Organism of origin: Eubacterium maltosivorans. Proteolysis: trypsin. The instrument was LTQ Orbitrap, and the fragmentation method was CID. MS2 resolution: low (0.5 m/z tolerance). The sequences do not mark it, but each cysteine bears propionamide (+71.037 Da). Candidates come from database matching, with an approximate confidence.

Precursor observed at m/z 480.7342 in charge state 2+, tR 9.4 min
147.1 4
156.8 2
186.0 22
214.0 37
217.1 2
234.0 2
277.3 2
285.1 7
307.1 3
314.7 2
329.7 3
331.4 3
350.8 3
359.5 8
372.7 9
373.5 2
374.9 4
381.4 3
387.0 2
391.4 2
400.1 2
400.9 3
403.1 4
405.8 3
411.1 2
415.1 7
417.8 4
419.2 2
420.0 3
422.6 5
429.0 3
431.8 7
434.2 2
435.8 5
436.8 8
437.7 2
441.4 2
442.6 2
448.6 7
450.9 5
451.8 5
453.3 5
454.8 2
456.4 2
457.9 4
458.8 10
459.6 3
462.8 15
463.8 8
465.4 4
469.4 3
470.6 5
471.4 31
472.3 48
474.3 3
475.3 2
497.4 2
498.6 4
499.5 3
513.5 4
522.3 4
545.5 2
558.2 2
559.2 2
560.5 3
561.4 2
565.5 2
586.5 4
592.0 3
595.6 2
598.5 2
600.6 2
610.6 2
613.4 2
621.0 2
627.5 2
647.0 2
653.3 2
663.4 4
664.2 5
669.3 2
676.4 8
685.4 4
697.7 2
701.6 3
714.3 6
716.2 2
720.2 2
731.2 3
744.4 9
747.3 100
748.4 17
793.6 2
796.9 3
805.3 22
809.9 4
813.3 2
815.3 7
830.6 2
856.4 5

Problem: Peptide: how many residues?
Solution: 9 residues long.

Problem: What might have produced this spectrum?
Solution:
#1 NVADADVEK, 0.98

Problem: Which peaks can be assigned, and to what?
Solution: y1 147.1, a2 186.0, b2 214.0, b3 285.1, y6 676.4, b7 685.4, y7 747.3, y7+i 748.4

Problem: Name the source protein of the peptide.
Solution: Tyrosine--tRNA ligase (tyrS, A0A4P9C8D3), residues 255 to 263.